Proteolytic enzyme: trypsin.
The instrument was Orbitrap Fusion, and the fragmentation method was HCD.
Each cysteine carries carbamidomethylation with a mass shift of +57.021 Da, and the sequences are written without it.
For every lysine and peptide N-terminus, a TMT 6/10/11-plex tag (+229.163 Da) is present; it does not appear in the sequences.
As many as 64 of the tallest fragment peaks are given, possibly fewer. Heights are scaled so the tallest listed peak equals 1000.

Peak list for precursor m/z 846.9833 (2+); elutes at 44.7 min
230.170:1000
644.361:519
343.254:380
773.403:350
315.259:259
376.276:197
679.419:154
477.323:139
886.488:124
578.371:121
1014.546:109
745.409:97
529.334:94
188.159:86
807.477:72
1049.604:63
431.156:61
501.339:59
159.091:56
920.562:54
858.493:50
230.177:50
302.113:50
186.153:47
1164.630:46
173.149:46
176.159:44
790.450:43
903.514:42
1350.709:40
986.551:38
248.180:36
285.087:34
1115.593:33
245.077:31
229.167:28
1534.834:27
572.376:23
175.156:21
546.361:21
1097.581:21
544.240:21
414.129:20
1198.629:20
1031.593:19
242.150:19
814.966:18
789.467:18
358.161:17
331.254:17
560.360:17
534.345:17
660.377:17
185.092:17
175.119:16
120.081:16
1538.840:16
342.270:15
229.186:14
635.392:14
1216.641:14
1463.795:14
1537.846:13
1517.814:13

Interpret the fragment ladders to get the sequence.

Neutral precursor mass: 1691.952 Da, from m/z 846.9833 at charge 2+.

y series (read from the C-terminus; start 19.018, water plus a proton):
y1 376.276: +357.258 = K(+229.16)
y2 477.323: +101.047 = T
y3 578.371: +101.048 = T
y4 679.419: +101.048 = T
y5 807.477: +128.058 = Q
y6 920.562: +113.085 = L/I
y7 1049.604: +129.042 = E
y8 1164.630: +115.026 = D
y9 1350.709: +186.079 = W
MH+ minus the last y ion: 342.25 = L/I with the terminal +229.16

From the N-terminus, the b series, with one proton (1.007) as its origin:
b1 343.254: +342.247 = L/I with the terminal +229.16
b2 529.334: +186.080 = W
b3 644.361: +115.027 = D
b4 773.403: +129.042 = E
b5 886.488: +113.085 = L/I
b6 1014.546: +128.058 = Q
b7 1115.593: +101.047 = T
b8 1216.641: +101.048 = T
Delta mass, final b ion to full peptide (MH+ minus water): 458.31 = a mass that would fit K(+229.16) + T

Matched peptide: LWDELQTTTK. Calculated mass: 1691.950 Da. The masses do not tell L from I, so that choice is not read from the ladders.

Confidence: 99%
Explained peaks: immonium W 159.091, cleaved tag 230.170, internal-LQ 242.150, internal-DE 245.077, internal-WD 302.113, a1 315.259, b1 343.254, internal-DEL 358.161, y1 376.276, internal-WDE 431.156, y2 477.323, a2 501.339, b2 529.334, internal-WDEL 544.240, y3-18 560.360, y3 578.371, b3 644.361, y4 679.419, a4 745.409, b4 773.403, y5-18 789.467, y5-17 790.450, y5 807.477, a5 858.493, b5 886.488, y6 920.562, a6 986.551, b6 1014.546, y7-18 1031.593, y7 1049.604, b7-18 1097.581, b7 1115.593, y8 1164.630, b8-18 1198.629, b8 1216.641, y9 1350.709